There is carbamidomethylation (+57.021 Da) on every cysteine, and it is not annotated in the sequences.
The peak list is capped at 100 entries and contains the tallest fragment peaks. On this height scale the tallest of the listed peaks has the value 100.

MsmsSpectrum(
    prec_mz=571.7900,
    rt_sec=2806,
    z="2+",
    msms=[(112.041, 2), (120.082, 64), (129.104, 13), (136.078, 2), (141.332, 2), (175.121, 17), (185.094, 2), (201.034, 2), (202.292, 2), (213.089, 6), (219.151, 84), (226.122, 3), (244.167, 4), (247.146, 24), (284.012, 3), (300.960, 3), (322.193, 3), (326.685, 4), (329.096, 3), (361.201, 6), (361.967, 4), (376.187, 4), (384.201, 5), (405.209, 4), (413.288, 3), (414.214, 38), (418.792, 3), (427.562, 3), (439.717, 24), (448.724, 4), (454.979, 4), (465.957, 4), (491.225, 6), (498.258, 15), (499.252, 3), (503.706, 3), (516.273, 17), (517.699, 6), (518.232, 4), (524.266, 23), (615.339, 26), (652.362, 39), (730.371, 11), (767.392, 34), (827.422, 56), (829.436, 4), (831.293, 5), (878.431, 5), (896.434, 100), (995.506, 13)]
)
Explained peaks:
  120.082 immonium F
  136.078 immonium Y
  175.121 y1
  219.151 a2
  247.146 b2
  326.685 y4^2
  361.201 y2
  376.187 b3
  384.201 y5^2
  439.717 y6-H2O^2
  448.724 y6^2
  498.258 y7^2
  524.266 y3
  652.362 y4
  767.392 y5
  878.431 y6-H2O
  896.434 y6
  995.506 y7
Rank 1: FVEDKYWR (firm)
Mods: none
Mass error: +8.6 ppm
Share of listed intensity explained: 65%
Protein match: Stromelysin-1 (MMP3, P08254)
Neutral mass: 1141.565 Da
Residues whose order the peaks leave open: none

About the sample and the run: The analysed material came from Homo sapiens. Precursors were fragmented using HCD.